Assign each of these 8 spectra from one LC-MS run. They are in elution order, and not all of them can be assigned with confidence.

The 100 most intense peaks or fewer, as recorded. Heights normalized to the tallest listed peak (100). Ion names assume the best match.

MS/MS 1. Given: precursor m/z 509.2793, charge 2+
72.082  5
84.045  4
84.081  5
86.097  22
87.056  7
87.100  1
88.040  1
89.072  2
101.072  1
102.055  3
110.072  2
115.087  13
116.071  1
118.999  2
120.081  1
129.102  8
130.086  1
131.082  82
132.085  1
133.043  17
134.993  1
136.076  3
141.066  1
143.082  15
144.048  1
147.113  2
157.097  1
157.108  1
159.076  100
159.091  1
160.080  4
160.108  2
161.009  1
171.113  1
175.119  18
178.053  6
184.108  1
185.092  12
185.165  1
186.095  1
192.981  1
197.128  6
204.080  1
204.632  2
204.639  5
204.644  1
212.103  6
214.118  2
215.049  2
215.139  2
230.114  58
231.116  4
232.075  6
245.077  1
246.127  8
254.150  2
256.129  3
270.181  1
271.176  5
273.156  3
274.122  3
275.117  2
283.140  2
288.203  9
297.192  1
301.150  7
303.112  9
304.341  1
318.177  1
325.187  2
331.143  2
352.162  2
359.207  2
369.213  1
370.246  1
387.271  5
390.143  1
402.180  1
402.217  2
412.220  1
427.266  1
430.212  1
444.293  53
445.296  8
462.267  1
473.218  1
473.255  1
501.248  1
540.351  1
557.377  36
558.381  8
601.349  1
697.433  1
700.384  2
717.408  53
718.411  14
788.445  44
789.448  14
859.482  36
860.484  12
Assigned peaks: 159.076 (b(2)), 131.082 (a(2)), 230.114 (b(3)), 717.408 (y(6)), 444.293 (y(4)), 788.445 (y(7)), 557.377 (y(5)), 859.482 (y(8)), 86.097 (imm L/I), 175.119 (y(1)), 133.043 (imm C(cam)), 143.082 (int(AA)), 718.411 (y(6) M+1), 789.448 (y(7) M+1), 115.087 (int(AA-CO)), 860.484 (y(8) M+1), 288.203 (y(2)), 303.112 (int(AAC[+57.0215])), 129.102 (int(GV-CO)), 558.381 (y(5) M+1), 445.296 (y(4) M+1), 246.127 (int(C[+57.0215]L-CO)), 301.150 (b(4)), 232.075 (int(AC[+57.0215])), 212.103 (b(3)-H2O), 271.176 (y(2)-NH3), 72.082 (imm V), 387.271 (y(3)), 160.080 (b(2) M+1), 231.116 (b(3) M+1), 274.122 (int(C[+57.0215]L)), 273.156 (a(4)), 359.207 (y(6)++), 331.143 (int(C[+57.0215]LG)), 283.140 (b(4)-H2O), 214.118 (int(AAA)), 700.384 (y(6)-NH3), 270.181 (int(LGV)), 171.113 (int(LG)), 427.266 (y(4)-NH3), 132.085 (a(2) M+1), 540.351 (y(5)-NH3), 87.100 (imm L/I M+1), 157.097 (int(GV)), 402.180 (int(AC[+57.0215]LG)), 430.212 (int(C[+57.0215]LGV)), 204.080 (int(AC[+57.0215]-CO)), 141.066 (b(2)-H2O), 157.108 (y(1)-H2O), 370.246 (y(3)-NH3)
Best match: SAAAC[+57.0215]LGVIR (almost certain)

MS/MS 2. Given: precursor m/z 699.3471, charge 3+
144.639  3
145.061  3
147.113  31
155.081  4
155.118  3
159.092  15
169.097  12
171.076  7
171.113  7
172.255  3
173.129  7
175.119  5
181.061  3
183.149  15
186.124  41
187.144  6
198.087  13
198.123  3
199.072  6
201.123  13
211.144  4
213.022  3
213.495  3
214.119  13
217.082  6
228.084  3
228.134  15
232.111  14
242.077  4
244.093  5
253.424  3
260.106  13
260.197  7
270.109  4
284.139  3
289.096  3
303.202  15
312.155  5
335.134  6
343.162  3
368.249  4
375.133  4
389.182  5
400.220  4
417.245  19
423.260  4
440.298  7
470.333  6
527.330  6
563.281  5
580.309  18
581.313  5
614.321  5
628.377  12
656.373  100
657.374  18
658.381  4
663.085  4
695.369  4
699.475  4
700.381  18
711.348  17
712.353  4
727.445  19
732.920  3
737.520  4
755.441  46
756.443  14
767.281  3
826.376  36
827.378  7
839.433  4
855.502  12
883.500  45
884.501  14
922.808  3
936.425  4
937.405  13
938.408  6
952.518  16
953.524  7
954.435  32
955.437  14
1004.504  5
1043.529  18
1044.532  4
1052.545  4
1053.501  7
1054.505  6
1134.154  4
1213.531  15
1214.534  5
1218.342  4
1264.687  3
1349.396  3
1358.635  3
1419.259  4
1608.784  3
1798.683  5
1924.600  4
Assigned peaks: 656.373 (b(6)), 755.441 (b(7)), 883.500 (b(8)), 826.376 (y(7)), 954.435 (y(8)), 147.113 (y(1)), 727.445 (a(7)), 417.245 (y(4)), 1043.529 (b(9)), 580.309 (y(5)), 657.374 (b(6) M+1), 711.348 (y(6)), 303.202 (y(3)), 228.134 (int(VQ)), 1213.531 (y(10)), 232.111 (int(C[+57.0215]V-CO)), 756.443 (b(7) M+1), 884.501 (b(8) M+1), 955.437 (y(8) M+1), 201.123 (int(LS)), 937.405 (y(8)-NH3), 260.106 (int(C[+57.0215]V)), 855.502 (a(8)), 628.377 (a(6)), 827.378 (y(7) M+1), 440.298 (b(4)), 1053.501 (y(9)), 173.129 (int(LS-CO)), 171.113 (int(LG)), 527.330 (b(5)), 335.134 (int(YNG)), 217.082 (int(SE)), 938.408 (y(8)-NH3 M+1), 199.072 (int(SE-H2O)), 1054.505 (y(9) M+1), 244.093 (int(QD)), 563.281 (y(5)-NH3), 581.313 (y(5) M+1), 1214.534 (y(10) M+1), 1044.532 (b(9) M+1), 936.425 (y(8)-H2O), 658.381 (b(6) M+2), 400.220 (y(4)-NH3), 712.353 (y(6) M+1), 375.133 (int(QDM)), 343.162 (int(VQD)), 289.096 (int(QC[+57.0215]))
Best match: RLGLSEVQC[+57.0215]VQDMYNGVK (almost certain)

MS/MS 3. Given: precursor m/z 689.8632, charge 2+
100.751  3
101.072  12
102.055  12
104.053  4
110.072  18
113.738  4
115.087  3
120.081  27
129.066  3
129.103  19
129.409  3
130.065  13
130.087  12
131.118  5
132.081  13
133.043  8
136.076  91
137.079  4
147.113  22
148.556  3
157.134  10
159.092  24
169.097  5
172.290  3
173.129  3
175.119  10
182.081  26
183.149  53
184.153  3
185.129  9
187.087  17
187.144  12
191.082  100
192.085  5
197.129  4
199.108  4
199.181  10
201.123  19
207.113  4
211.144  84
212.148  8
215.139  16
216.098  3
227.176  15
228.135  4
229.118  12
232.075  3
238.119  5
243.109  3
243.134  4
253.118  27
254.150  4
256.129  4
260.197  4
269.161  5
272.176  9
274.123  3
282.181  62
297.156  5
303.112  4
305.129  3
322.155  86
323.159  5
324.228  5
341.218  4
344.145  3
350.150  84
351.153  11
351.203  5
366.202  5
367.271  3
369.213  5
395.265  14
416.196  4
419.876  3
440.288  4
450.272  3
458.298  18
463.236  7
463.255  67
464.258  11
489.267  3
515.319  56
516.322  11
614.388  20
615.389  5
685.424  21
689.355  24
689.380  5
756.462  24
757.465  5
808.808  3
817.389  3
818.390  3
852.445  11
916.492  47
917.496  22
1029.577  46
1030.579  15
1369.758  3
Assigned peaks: 136.076 (imm Y), 322.155 (a(2)), 350.150 (b(2)), 515.319 (y(5)), 916.492 (y(9)), 1029.577 (y(10)), 159.092 (imm W), 756.462 (y(8)), 147.113 (y(1)), 917.496 (y(9) M+1), 685.424 (y(7)), 614.388 (y(6)), 129.103 (y(1)-H2O), 458.298 (y(4)), 1030.579 (y(10) M+1), 130.087 (y(1)-NH3), 351.153 (b(2) M+1), 516.322 (y(5) M+1), 133.043 (imm C(cam)), 463.236 (b(3)), 323.159 (a(2) M+1), 757.465 (y(8) M+1), 615.389 (y(6) M+1), 238.119 (int(GPT-H2O)), 369.213 (int(GPTI)), 303.112 (int(C[+57.0215]AA)), 260.197 (y(2)), 440.288 (y(4)-H2O), 416.196 (int(LC[+57.0215]AA)), 137.079 (imm Y M+1), 254.150 (int(VGP)), 256.129 (int(GPT)), 228.135 (int(AVG))
Best match: YWLC[+57.0215]AAVGPTIK (almost certain)

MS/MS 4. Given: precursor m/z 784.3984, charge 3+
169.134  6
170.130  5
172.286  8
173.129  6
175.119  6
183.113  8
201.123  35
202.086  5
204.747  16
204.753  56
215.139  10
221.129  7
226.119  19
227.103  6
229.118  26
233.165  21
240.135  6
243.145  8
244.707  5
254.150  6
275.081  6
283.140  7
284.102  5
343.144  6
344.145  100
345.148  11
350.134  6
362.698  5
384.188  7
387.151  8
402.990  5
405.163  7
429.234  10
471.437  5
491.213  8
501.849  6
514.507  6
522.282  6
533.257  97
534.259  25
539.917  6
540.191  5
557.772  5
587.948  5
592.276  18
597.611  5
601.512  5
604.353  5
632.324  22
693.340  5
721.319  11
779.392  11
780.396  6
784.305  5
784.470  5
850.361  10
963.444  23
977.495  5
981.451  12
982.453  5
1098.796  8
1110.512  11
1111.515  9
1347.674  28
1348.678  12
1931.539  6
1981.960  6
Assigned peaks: 344.145 (b(3)), 533.257 (y(5)), 201.123 (a(2)), 1347.674 (y(13)), 229.118 (b(2)), 534.259 (y(5) M+1), 963.444 (y(9)-H2O), 632.324 (y(6)), 1348.678 (y(13) M+1), 981.451 (y(9)), 345.148 (b(3) M+1), 779.392 (y(7)), 491.213 (int(DDLF)), 387.151 (int(PSSD)), 243.145 (int(NK)), 254.150 (int(PVG)), 350.134 (int(SDF)), 780.396 (y(7) M+1), 982.453 (y(9) M+1)
Best match: LDDLFTGNKPVGLSDFVPSSDK (highly likely)
Probable second peptide in the scan: EKIDPATLC[+57.0215]NVFIEEGDC[+57.0215]IK [z=3] - 592.276 (y(5)), 721.319 (y(6)), 850.361 (y(7)), 1110.512 (y(9))

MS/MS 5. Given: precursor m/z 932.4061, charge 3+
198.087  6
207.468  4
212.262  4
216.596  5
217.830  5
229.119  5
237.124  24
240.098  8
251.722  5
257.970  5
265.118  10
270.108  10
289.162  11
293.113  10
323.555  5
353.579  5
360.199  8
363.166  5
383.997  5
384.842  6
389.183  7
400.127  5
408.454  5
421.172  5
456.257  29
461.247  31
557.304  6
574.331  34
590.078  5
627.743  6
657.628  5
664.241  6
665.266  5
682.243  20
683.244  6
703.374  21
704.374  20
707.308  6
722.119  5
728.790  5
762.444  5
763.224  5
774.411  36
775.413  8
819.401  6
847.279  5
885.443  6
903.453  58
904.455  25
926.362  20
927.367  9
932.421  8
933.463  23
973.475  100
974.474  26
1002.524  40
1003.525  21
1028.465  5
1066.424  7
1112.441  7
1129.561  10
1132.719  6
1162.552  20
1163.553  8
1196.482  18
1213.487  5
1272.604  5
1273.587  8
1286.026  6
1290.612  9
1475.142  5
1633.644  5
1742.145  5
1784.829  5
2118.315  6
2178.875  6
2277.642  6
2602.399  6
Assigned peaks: 903.453 (y(9)), 1002.524 (y(10)), 774.411 (y(8)), 574.331 (y(6)), 461.247 (y(5)), 904.455 (y(9) M+1), 237.124 (int(TY-CO)), 703.374 (y(7)), 1003.525 (y(10) M+1), 926.362 (b(8)), 682.243 (b(6)), 1162.552 (y(11)), 289.162 (y(3)), 293.113 (int(YE)), 265.118 (int(TY)), 927.367 (b(8) M+1), 1290.612 (y(12)), 1273.587 (y(12)-NH3), 1163.553 (y(11) M+1), 360.199 (y(4)), 775.413 (y(8) M+1), 1112.441 (b(9)), 557.304 (y(6)-NH3), 683.244 (b(6) M+1), 885.443 (y(9)-H2O), 229.119 (int(VE)), 1272.604 (y(12)-H2O), 1633.644 (b(13)), 1213.487 (b(10)), 421.172 (int(YEQ))
Best match: DDAQHDPFWTYEQC[+57.0215]VEAELTAGGR (almost certain)

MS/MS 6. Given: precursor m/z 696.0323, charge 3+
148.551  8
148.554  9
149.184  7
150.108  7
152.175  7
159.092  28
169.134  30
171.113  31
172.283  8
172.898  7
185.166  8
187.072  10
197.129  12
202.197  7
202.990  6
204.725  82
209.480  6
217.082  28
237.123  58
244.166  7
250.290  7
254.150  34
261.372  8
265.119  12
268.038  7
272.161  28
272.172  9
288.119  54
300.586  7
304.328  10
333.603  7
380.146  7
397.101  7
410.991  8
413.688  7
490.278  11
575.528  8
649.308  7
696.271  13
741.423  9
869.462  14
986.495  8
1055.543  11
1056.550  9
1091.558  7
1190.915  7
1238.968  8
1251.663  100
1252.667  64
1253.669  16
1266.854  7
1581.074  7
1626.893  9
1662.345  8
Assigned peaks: 1251.663 (y(10)), 1252.667 (y(10) M+1), 288.119 (int(TDA)), 254.150 (b(3)-H2O), 171.113 (b(2)), 159.092 (imm W), 272.161 (b(3)), 1253.669 (y(10) M+2), 869.462 (y(7)), 1055.543 (y(8)), 490.278 (y(4)), 1056.550 (y(8) M+1), 272.172 (y(2)), 244.166 (a(3)), 649.308 (int(PVWEH)), 380.146 (int(YTD))
Best match: GITYTDAIPVWEHIFAPR (highly likely)

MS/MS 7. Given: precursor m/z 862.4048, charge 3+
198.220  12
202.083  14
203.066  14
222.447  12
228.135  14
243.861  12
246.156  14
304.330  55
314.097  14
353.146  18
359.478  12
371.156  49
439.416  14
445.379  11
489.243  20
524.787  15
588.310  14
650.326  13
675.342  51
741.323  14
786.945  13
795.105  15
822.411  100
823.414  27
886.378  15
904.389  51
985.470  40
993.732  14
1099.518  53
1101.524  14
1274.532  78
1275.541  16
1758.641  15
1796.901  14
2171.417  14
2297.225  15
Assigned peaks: 822.411 (y(7)), 1274.532 (b(11)), 1099.518 (y(9)), 675.342 (y(6)), 904.389 (b(7)), 371.156 (int(PASD)), 985.470 (y(8)), 823.414 (y(7) M+1), 489.243 (y(4)), 1275.541 (b(11) M+1), 886.378 (b(7)-H2O), 203.066 (int(SD)), 741.323 (b(6)), 246.156 (y(2)), 228.135 (int(LN)), 588.310 (y(5))
Best match: [+42.0106]-MELSHTYPASDVLNYFSVNEAR (highly likely)

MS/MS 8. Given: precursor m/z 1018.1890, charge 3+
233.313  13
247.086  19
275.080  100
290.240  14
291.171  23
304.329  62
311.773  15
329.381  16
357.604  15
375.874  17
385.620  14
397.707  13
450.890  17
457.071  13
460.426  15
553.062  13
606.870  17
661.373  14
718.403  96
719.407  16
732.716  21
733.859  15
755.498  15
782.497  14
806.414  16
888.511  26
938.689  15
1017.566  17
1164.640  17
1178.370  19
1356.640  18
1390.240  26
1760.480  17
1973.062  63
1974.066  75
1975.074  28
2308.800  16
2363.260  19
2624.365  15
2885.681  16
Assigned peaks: 275.080 (b(2)), 718.403 (y(5)), 1974.066 (y(17) M+1), 1973.062 (y(17)), 1975.074 (y(17) M+2), 888.511 (y(7)), 247.086 (a(2)), 719.407 (y(5) M+1)
Best match: NC[+57.0215]PVTSNAVHPGIVNTDLFQGLPWFLR (about even)

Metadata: Proteins were cut into peptides with trypsin. The instrument used was Q Exactive.